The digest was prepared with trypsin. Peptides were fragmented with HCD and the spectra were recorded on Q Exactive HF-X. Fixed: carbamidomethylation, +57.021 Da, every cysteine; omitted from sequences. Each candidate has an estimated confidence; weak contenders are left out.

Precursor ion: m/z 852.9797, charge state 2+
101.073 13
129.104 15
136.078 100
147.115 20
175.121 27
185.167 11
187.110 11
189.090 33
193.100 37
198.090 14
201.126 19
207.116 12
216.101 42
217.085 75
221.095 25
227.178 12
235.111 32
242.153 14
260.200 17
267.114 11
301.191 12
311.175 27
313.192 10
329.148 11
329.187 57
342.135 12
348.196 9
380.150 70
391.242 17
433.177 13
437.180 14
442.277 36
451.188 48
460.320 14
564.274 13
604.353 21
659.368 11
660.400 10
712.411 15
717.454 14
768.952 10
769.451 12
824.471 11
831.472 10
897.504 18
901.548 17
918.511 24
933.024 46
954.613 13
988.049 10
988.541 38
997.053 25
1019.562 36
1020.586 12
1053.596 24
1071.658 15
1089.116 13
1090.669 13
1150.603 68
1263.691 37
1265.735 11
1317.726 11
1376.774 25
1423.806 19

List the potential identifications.
NTILIMTSNLGATSLR, probability 0.99

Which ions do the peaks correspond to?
[(175.121, "y1"), (198.090, "b2-H2O"), (216.101, "b2"), (242.153, "int(LGA)"), (301.191, "a3"), (311.175, "b3-H2O"), (329.187, "b3"), (442.277, "b4"), (604.353, "y6"), (831.472, "y8"), (918.511, "y9"), (1019.562, "y10"), (1150.603, "y11"), (1263.691, "y12"), (1376.774, "y13")]

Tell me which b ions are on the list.
b2, b3 and b4.